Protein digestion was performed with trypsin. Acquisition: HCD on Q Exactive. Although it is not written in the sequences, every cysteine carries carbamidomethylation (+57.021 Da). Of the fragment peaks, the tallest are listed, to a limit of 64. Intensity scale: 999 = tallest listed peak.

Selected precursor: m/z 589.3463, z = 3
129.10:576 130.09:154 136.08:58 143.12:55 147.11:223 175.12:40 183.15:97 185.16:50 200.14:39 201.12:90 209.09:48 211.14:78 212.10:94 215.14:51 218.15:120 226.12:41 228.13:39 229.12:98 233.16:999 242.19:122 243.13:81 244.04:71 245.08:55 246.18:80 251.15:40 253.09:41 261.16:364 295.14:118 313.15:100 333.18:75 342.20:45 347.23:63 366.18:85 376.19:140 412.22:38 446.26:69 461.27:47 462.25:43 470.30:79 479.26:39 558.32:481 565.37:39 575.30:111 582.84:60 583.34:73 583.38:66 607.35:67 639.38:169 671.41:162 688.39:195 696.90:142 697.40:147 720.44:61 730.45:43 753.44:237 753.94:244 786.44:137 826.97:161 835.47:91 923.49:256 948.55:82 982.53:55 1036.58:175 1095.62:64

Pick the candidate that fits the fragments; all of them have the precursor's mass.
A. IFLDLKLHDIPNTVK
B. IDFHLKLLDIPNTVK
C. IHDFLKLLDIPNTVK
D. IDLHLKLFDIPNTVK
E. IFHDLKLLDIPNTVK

A (IFLDLKLHDIPNTVK).

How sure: 0.99
Peak annotations: [(147.11, "y1"), (246.18, "y2"), (347.23, "y3"), (461.27, "y4"), (558.32, "y5"), (671.41, "y6"), (786.44, "y7"), (923.49, "y8"), (462.25, "y8++"), (1036.58, "y9"), (582.84, "y10++"), (639.38, "y11++"), (696.90, "y12++"), (753.44, "y13++"), (826.97, "y14++"), (261.16, "b2"), (730.45, "b6"), (1095.62, "b9"), (129.10, "y1-H2O"), (130.09, "y1-NH3"), (688.39, "y12-NH3++"), (233.16, "a2"), (583.34, "precursor-H2O+++"), (183.15, "IP-CO internal"), (201.12, "TV internal"), (211.14, "IP internal"), (212.10, "PN internal"), (229.12, "LD internal"), (242.19, "LK internal"), (251.15, "LH internal"), (253.09, "HD internal"), (295.14, "PNT-H2O internal"), (313.15, "PNT internal"), (342.20, "LDL internal"), (366.18, "LHD internal"), (376.19, "FLD internal"), (412.22, "PNTV internal"), (470.30, "LDLK internal"), (479.26, "LHDI internal"), (697.40, "y12++ iso1"), (753.94, "y13++ iso1")]